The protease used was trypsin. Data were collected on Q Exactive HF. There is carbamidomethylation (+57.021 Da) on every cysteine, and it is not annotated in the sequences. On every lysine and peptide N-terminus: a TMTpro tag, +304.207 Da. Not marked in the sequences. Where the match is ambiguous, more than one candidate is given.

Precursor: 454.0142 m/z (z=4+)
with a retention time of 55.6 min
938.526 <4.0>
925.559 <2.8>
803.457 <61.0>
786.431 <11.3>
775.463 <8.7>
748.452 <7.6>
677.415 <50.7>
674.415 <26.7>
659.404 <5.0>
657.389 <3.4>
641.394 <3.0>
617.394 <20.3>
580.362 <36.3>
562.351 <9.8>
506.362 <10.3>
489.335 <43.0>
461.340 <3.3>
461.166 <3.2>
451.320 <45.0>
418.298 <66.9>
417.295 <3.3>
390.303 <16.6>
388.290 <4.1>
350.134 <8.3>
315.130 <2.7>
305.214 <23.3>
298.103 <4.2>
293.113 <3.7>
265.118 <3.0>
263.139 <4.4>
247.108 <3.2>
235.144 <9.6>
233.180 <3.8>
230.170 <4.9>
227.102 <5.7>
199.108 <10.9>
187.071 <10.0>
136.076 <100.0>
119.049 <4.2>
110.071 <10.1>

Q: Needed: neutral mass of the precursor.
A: Taking the proton mass 1.00728 off the m/z and then multiplying by 4 gives 1812.028 Da.

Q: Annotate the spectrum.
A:
451.320  y1 +K
580.362  y2 +E
677.415  y3 +P
748.452  y4 +A
418.298  b1 +L
489.335  b2 +A
617.394  b3 +Q
674.415  b4 +G
803.457  b5 +E
562.351  y2-18
659.404  y3-18
657.389  b4-17
786.431  b5-17
390.303  a1
461.340  a2
775.463  a5
187.071  int. GE
199.108  int. PE-28
227.102  int. PE
235.144  int. YV-28
263.139  int. YV
265.118  int. EY-28
293.113  int. EY
315.130  int. QGE
350.134  int. GEY
136.076  imm(Y)
305.214  tag ion

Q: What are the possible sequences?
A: LAQGEYVAPEK
Reliability: very high
Competing matches: none

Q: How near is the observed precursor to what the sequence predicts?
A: The calculated m/z is 454.0142, so the error is -0.1 ppm.

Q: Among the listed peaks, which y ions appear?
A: y1, y2, y3 and y4.

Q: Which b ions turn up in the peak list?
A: b1, b2, b3, b4 and b5.